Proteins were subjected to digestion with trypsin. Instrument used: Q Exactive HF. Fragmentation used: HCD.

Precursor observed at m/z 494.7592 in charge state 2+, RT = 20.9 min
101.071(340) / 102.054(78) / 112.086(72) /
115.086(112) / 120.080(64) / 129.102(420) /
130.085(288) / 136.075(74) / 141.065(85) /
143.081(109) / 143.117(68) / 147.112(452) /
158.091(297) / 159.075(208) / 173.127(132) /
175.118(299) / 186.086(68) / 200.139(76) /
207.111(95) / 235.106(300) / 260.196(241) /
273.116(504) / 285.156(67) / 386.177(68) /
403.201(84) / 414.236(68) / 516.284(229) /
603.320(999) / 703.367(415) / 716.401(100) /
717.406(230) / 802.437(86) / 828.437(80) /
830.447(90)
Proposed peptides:
1. TGNISINNR (confidence 0.99)
PTMs: none | Monoisotopic mass: 987.5098 Da | Mass error: -6.0 ppm | Matched intensity: 45% | Backbone bonds with an ion: 6 of 8 | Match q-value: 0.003 | Precursor neutral mass: 987.504 Da | Peptide ends: one end was not made by the enzyme
Explained peaks: imm R-NH3 at 112.086; b2-H2O at 141.065; y1-NH3 at 158.091; b2 at 159.075; y1 at 175.118; b3 at 273.116; int. GNI at 285.156; y3-NH3 at 386.177; y3 at 403.201; y4 at 516.284; y5 at 603.320; y6 at 716.401; y7 at 830.447